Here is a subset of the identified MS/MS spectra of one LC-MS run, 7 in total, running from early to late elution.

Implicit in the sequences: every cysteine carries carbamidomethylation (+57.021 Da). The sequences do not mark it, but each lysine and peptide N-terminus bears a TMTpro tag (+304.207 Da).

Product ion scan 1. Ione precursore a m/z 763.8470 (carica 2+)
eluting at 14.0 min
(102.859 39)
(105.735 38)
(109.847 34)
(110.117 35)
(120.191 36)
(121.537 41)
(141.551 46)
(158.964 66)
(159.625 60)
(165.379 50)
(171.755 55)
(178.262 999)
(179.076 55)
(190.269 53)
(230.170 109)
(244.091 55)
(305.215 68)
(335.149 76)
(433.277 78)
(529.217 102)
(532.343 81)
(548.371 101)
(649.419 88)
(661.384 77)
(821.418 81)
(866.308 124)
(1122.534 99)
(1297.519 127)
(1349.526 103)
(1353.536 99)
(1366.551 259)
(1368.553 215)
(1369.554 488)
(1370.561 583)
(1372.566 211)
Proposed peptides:
#1 GAVECCPNCR (confidence 0.90)
Intensity explained: 14%; Bonds covered: 5 of 9; Species: Mus musculus
Explained peaks:
(102.859 39) <unassigned>
(105.735 38) <unassigned>
(109.847 34) <unassigned>
(110.117 35) <unassigned>
(120.191 36) <unassigned>
(121.537 41) <unassigned>
(141.551 46) <unassigned>
(158.964 66) <unassigned>
(159.625 60) <unassigned>
(165.379 50) <unassigned>
(171.755 55) <unassigned>
(178.262 999) <unassigned>
(179.076 55) <unassigned>
(190.269 53) <unassigned>
(230.170 109) <unassigned>
(244.091 55) <unassigned>
(305.215 68) <whole tag>
(335.149 76) <y2>
(433.277 78) <b2>
(529.217 102) <y4-NH3>
(532.343 81) <b3>
(548.371 101) <unassigned>
(649.419 88) <unassigned>
(661.384 77) <b4>
(821.418 81) <b5>
(866.308 124) <y6>
(1122.534 99) <unassigned>
(1297.519 127) <unassigned>
(1349.526 103) <unassigned>
(1353.536 99) <unassigned>
(1366.551 259) <unassigned>
(1368.553 215) <unassigned>
(1369.554 488) <unassigned>
(1370.561 583) <unassigned>
(1372.566 211) <unassigned>

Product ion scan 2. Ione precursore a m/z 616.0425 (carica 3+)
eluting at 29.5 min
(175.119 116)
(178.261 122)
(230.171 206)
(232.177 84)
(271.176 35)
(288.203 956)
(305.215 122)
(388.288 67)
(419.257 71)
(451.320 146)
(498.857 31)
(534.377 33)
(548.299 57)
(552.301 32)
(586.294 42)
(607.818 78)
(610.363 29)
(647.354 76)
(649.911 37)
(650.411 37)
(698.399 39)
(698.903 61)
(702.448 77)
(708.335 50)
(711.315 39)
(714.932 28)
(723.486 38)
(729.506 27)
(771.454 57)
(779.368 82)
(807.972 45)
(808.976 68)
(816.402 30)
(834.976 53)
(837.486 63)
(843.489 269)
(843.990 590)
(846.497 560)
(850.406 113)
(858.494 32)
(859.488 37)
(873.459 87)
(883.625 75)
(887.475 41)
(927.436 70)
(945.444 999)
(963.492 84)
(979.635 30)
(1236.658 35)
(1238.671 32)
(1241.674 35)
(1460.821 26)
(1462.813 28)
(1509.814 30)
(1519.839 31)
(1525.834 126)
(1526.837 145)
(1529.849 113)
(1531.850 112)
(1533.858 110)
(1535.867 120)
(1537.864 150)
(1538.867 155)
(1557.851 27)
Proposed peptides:
#1 NECAAIKK (confidence 0.90)
Intensity explained: 14%; Bonds covered: 7 of 7; Species: Mus musculus
Explained peaks:
(175.119 116) <unassigned>
(178.261 122) <unassigned>
(230.171 206) <unassigned>
(232.177 84) <unassigned>
(271.176 35) <unassigned>
(288.203 956) <unassigned>
(305.215 122) <whole tag>
(388.288 67) <unassigned>
(419.257 71) <b1>
(451.320 146) <y1>
(498.857 31) <y3++>
(534.377 33) <y4++>
(548.299 57) <b2>
(552.301 32) <unassigned>
(586.294 42) <unassigned>
(607.818 78) <unassigned>
(610.363 29) <precursor-NH3+++>
(647.354 76) <unassigned>
(649.911 37) <y6++>
(650.411 37) <y6++ iso1>
(698.399 39) <b7++>
(698.903 61) <b7++ iso1>
(702.448 77) <unassigned>
(708.335 50) <b3>
(711.315 39) <unassigned>
(714.932 28) <unassigned>
(723.486 38) <unassigned>
(729.506 27) <unassigned>
(771.454 57) <unassigned>
(779.368 82) <b4>
(807.972 45) <unassigned>
(808.976 68) <unassigned>
(816.402 30) <unassigned>
(834.976 53) <unassigned>
(837.486 63) <unassigned>
(843.489 269) <unassigned>
(843.990 590) <unassigned>
(846.497 560) <unassigned>
(850.406 113) <b5>
(858.494 32) <unassigned>
(859.488 37) <unassigned>
(873.459 87) <unassigned>
(883.625 75) <y2>
(887.475 41) <unassigned>
(927.436 70) <unassigned>
(945.444 999) <unassigned>
(963.492 84) <b6>
(979.635 30) <unassigned>
(1236.658 35) <unassigned>
(1238.671 32) <unassigned>
(1241.674 35) <unassigned>
(1460.821 26) <unassigned>
(1462.813 28) <unassigned>
(1509.814 30) <unassigned>
(1519.839 31) <unassigned>
(1525.834 126) <unassigned>
(1526.837 145) <unassigned>
(1529.849 113) <unassigned>
(1531.850 112) <unassigned>
(1533.858 110) <unassigned>
(1535.867 120) <unassigned>
(1537.864 150) <unassigned>
(1538.867 155) <unassigned>
(1557.851 27) <unassigned>

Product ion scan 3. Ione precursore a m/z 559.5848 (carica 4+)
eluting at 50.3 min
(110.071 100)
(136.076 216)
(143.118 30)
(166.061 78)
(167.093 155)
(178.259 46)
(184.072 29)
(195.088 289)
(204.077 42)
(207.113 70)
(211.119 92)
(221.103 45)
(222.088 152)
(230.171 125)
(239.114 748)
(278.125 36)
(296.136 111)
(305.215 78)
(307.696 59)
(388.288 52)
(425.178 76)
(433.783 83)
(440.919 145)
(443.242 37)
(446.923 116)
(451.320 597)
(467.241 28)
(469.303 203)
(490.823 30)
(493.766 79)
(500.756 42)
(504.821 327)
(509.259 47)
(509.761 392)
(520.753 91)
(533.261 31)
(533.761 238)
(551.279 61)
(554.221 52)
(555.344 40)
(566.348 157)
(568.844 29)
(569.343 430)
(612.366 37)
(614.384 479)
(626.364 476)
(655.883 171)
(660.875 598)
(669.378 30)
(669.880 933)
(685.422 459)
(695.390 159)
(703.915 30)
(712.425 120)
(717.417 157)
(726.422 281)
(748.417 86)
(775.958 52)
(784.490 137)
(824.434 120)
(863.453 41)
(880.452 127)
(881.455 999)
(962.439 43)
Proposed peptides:
#1 KEAAENSLVAYK (confidence 0.99)
Intensity explained: 49%; Bonds covered: 10 of 11; Species: Mus musculus
Explained peaks:
(110.071 100) <unassigned>
(136.076 216) <immonium Y>
(143.118 30) <unassigned>
(166.061 78) <unassigned>
(167.093 155) <unassigned>
(178.259 46) <unassigned>
(184.072 29) <unassigned>
(195.088 289) <unassigned>
(204.077 42) <unassigned>
(207.113 70) <unassigned>
(211.119 92) <unassigned>
(221.103 45) <unassigned>
(222.088 152) <unassigned>
(230.171 125) <unassigned>
(239.114 748) <unassigned>
(278.125 36) <unassigned>
(296.136 111) <unassigned>
(305.215 78) <whole tag>
(307.696 59) <y2++>
(388.288 52) <unassigned>
(425.178 76) <unassigned>
(433.783 83) <b2++>
(440.919 145) <unassigned>
(443.242 37) <unassigned>
(446.923 116) <unassigned>
(451.320 597) <y1>
(467.241 28) <unassigned>
(469.303 203) <b3++>
(490.823 30) <unassigned>
(493.766 79) <unassigned>
(500.756 42) <unassigned>
(504.821 327) <b4++>
(509.259 47) <unassigned>
(509.761 392) <unassigned>
(520.753 91) <unassigned>
(533.261 31) <unassigned>
(533.761 238) <unassigned>
(551.279 61) <unassigned>
(554.221 52) <unassigned>
(555.344 40) <unassigned>
(566.348 157) <unassigned>
(568.844 29) <unassigned>
(569.343 430) <b5++>
(612.366 37) <unassigned>
(614.384 479) <y2>
(626.364 476) <b6++>
(655.883 171) <unassigned>
(660.875 598) <b7-H2O++>
(669.378 30) <unassigned>
(669.880 933) <b7++>
(685.422 459) <y3>
(695.390 159) <unassigned>
(703.915 30) <unassigned>
(712.425 120) <unassigned>
(717.417 157) <b8-H2O++>
(726.422 281) <b8++>
(748.417 86) <unassigned>
(775.958 52) <b9++>
(784.490 137) <y4>
(824.434 120) <unassigned>
(863.453 41) <unassigned>
(880.452 127) <unassigned>
(881.455 999) <unassigned>
(962.439 43) <unassigned>

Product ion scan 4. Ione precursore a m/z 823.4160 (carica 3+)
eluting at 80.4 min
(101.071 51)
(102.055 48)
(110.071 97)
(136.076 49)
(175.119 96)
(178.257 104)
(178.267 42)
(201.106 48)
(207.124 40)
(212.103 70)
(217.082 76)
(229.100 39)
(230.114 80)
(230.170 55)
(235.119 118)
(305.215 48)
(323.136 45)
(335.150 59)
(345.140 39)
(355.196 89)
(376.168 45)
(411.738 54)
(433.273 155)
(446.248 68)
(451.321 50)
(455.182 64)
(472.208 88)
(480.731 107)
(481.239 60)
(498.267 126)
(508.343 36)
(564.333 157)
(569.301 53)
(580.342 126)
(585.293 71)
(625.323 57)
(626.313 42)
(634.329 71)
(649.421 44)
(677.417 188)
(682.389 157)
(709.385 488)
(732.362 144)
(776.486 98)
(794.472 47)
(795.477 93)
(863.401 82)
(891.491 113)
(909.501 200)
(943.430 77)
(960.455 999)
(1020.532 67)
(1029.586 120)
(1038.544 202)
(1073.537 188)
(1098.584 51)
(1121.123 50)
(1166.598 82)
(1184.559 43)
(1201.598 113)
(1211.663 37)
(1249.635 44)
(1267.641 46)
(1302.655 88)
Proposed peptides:
#1 QFELSEQTQLPMFLHCR (confidence 0.99)
Intensity explained: 67%; Bonds covered: 15 of 16; Species: Mus musculus
Explained peaks:
(101.071 51) <immonium Q>
(102.055 48) <immonium E>
(110.071 97) <immonium H>
(136.076 49) <unassigned>
(175.119 96) <y1>
(178.257 104) <unassigned>
(178.267 42) <unassigned>
(201.106 48) <int(PM-CO)>
(207.124 40) <unassigned>
(212.103 70) <int(QT-H2O)>
(217.082 76) <int(SE)>
(229.100 39) <int(PM)>
(230.114 80) <int(QT)>
(230.170 55) <unassigned>
(235.119 118) <unassigned>
(305.215 48) <whole tag>
(323.136 45) <unassigned>
(335.150 59) <y2>
(345.140 39) <int(SEQ)>
(355.196 89) <unassigned>
(376.168 45) <int(PMF)>
(411.738 54) <unassigned>
(433.273 155) <b1>
(446.248 68) <unassigned>
(451.321 50) <unassigned>
(455.182 64) <y3-NH3>
(472.208 88) <y3>
(480.731 107) <y7++>
(481.239 60) <unassigned>
(498.267 126) <unassigned>
(508.343 36) <unassigned>
(564.333 157) <unassigned>
(569.301 53) <unassigned>
(580.342 126) <b2>
(585.293 71) <y4>
(625.323 57) <unassigned>
(626.313 42) <int(PMFLH)>
(634.329 71) <unassigned>
(649.421 44) <unassigned>
(677.417 188) <unassigned>
(682.389 157) <unassigned>
(709.385 488) <b3>
(732.362 144) <y5>
(776.486 98) <unassigned>
(794.472 47) <unassigned>
(795.477 93) <unassigned>
(863.401 82) <y6>
(891.491 113) <b5-H2O>
(909.501 200) <b5>
(943.430 77) <y7-NH3>
(960.455 999) <y7>
(1020.532 67) <b6-H2O>
(1029.586 120) <unassigned>
(1038.544 202) <b6>
(1073.537 188) <y8>
(1098.584 51) <unassigned>
(1121.123 50) <unassigned>
(1166.598 82) <b7>
(1184.559 43) <unassigned>
(1201.598 113) <y9>
(1211.663 37) <unassigned>
(1249.635 44) <b8-H2O>
(1267.641 46) <b8>
(1302.655 88) <y10>

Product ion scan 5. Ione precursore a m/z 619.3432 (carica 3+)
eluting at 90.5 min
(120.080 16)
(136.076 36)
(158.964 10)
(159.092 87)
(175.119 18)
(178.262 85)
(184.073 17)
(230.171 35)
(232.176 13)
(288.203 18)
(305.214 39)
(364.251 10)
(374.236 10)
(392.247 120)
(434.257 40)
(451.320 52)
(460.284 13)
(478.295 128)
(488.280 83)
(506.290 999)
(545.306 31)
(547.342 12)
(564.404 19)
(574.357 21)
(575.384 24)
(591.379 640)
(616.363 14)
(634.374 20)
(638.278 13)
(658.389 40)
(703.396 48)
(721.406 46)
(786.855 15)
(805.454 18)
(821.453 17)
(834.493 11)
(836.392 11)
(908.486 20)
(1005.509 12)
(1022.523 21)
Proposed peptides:
#1 ELSSLNSYLEQLR (confidence 0.90)
Intensity explained: 15%; Bonds covered: 11 of 12; Species: Mus musculus
Explained peaks:
(120.080 16) <unassigned>
(136.076 36) <immonium Y>
(158.964 10) <unassigned>
(159.092 87) <unassigned>
(175.119 18) <y1>
(178.262 85) <unassigned>
(184.073 17) <unassigned>
(230.171 35) <unassigned>
(232.176 13) <unassigned>
(288.203 18) <y2>
(305.214 39) <whole tag>
(364.251 10) <unassigned>
(374.236 10) <unassigned>
(392.247 120) <unassigned>
(434.257 40) <b1>
(451.320 52) <unassigned>
(460.284 13) <unassigned>
(478.295 128) <unassigned>
(488.280 83) <unassigned>
(506.290 999) <unassigned>
(545.306 31) <y4>
(547.342 12) <b2>
(564.404 19) <unassigned>
(574.357 21) <unassigned>
(575.384 24) <unassigned>
(591.379 640) <unassigned>
(616.363 14) <b3-H2O>
(634.374 20) <b3>
(638.278 13) <unassigned>
(658.389 40) <y5>
(703.396 48) <b4-H2O>
(721.406 46) <b4>
(786.855 15) <unassigned>
(805.454 18) <unassigned>
(821.453 17) <y6>
(834.493 11) <b5>
(836.392 11) <unassigned>
(908.486 20) <y7>
(1005.509 12) <y8-NH3>
(1022.523 21) <y8>

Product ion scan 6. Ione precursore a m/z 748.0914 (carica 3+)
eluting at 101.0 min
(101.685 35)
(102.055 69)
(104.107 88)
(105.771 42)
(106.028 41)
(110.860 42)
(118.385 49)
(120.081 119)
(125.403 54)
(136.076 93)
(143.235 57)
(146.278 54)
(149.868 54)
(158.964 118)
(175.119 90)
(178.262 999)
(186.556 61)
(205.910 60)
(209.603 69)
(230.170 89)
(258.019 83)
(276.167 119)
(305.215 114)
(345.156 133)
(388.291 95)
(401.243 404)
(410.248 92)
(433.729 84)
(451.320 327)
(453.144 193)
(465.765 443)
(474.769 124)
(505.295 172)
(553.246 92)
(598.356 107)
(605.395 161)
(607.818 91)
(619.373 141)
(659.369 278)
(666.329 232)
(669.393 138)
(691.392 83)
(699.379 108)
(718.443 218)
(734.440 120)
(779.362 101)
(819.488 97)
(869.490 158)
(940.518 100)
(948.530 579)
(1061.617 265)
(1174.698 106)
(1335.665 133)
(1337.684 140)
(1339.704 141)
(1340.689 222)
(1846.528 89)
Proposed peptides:
#1 VAGSVTELIQAAEAM(+15.99)K (confidence 0.99)
Intensity explained: 30%; Bonds covered: 10 of 15; Species: Mus musculus
Explained peaks:
(101.685 35) <unassigned>
(102.055 69) <immonium E>
(104.107 88) <unassigned>
(105.771 42) <unassigned>
(106.028 41) <unassigned>
(110.860 42) <unassigned>
(118.385 49) <unassigned>
(120.081 119) <unassigned>
(125.403 54) <unassigned>
(136.076 93) <unassigned>
(143.235 57) <unassigned>
(146.278 54) <unassigned>
(149.868 54) <unassigned>
(158.964 118) <unassigned>
(175.119 90) <unassigned>
(178.262 999) <unassigned>
(186.556 61) <unassigned>
(205.910 60) <unassigned>
(209.603 69) <unassigned>
(230.170 89) <unassigned>
(258.019 83) <unassigned>
(276.167 119) <unassigned>
(305.215 114) <whole tag>
(345.156 133) <unassigned>
(388.291 95) <unassigned>
(401.243 404) <unassigned>
(410.248 92) <unassigned>
(433.729 84) <unassigned>
(451.320 327) <y1>
(453.144 193) <unassigned>
(465.765 443) <unassigned>
(474.769 124) <unassigned>
(505.295 172) <unassigned>
(553.246 92) <unassigned>
(598.356 107) <y2>
(605.395 161) <y3-CH4SO>
(607.818 91) <unassigned>
(619.373 141) <b4>
(659.369 278) <unassigned>
(666.329 232) <unassigned>
(669.393 138) <y3>
(691.392 83) <unassigned>
(699.379 108) <unassigned>
(718.443 218) <b5>
(734.440 120) <y4-CH4SO>
(779.362 101) <unassigned>
(819.488 97) <b6>
(869.490 158) <unassigned>
(940.518 100) <y6>
(948.530 579) <b7>
(1061.617 265) <b8>
(1174.698 106) <b9>
(1335.665 133) <unassigned>
(1337.684 140) <unassigned>
(1339.704 141) <unassigned>
(1340.689 222) <unassigned>
(1846.528 89) <unassigned>

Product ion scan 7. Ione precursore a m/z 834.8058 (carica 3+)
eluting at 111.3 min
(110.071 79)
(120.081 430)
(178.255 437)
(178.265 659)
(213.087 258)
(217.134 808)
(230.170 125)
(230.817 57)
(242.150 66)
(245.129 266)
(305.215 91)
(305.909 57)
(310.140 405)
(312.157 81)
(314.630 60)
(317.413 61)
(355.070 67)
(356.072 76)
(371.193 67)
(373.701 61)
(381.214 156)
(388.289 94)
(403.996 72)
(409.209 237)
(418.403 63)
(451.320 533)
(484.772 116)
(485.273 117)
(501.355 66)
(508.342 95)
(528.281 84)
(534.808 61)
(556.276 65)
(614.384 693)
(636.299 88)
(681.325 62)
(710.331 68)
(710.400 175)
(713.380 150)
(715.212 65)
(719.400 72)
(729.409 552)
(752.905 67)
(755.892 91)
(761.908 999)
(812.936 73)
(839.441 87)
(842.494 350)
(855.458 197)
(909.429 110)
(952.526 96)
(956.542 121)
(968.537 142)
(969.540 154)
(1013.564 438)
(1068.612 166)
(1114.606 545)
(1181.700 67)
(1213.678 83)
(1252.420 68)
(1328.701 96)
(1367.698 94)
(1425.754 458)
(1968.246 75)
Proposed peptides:
#1 QSTSFLVLQEILESDGK (confidence 0.90)
Intensity explained: 16%; Bonds covered: 7 of 16; Species: Mus musculus
Explained peaks:
(110.071 79) <unassigned>
(120.081 430) <immonium F>
(178.255 437) <unassigned>
(178.265 659) <unassigned>
(213.087 258) <unassigned>
(217.134 808) <unassigned>
(230.170 125) <unassigned>
(230.817 57) <unassigned>
(242.150 66) <unassigned>
(245.129 266) <unassigned>
(305.215 91) <whole tag>
(305.909 57) <unassigned>
(310.140 405) <unassigned>
(312.157 81) <unassigned>
(314.630 60) <unassigned>
(317.413 61) <unassigned>
(355.070 67) <unassigned>
(356.072 76) <unassigned>
(371.193 67) <unassigned>
(373.701 61) <unassigned>
(381.214 156) <unassigned>
(388.289 94) <unassigned>
(403.996 72) <unassigned>
(409.209 237) <unassigned>
(418.403 63) <unassigned>
(451.320 533) <y1>
(484.772 116) <unassigned>
(485.273 117) <unassigned>
(501.355 66) <unassigned>
(508.342 95) <y2>
(528.281 84) <unassigned>
(534.808 61) <unassigned>
(556.276 65) <unassigned>
(614.384 693) <unassigned>
(636.299 88) <unassigned>
(681.325 62) <unassigned>
(710.331 68) <unassigned>
(710.400 175) <y4>
(713.380 150) <unassigned>
(715.212 65) <unassigned>
(719.400 72) <unassigned>
(729.409 552) <unassigned>
(752.905 67) <unassigned>
(755.892 91) <unassigned>
(761.908 999) <unassigned>
(812.936 73) <unassigned>
(839.441 87) <y5>
(842.494 350) <unassigned>
(855.458 197) <b5>
(909.429 110) <unassigned>
(952.526 96) <y6>
(956.542 121) <unassigned>
(968.537 142) <b6>
(969.540 154) <b6 iso1>
(1013.564 438) <unassigned>
(1068.612 166) <unassigned>
(1114.606 545) <unassigned>
(1181.700 67) <unassigned>
(1213.678 83) <unassigned>
(1252.420 68) <unassigned>
(1328.701 96) <unassigned>
(1367.698 94) <unassigned>
(1425.754 458) <unassigned>
(1968.246 75) <unassigned>

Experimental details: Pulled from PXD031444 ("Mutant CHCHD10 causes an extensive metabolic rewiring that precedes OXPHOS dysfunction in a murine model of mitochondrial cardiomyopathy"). The sample originates from Mus musculus. Conditions of this sample: material: heart. Digestion protease: trypsin. The instrument was Orbitrap Fusion Lumos, and the fragmentation method was HCD.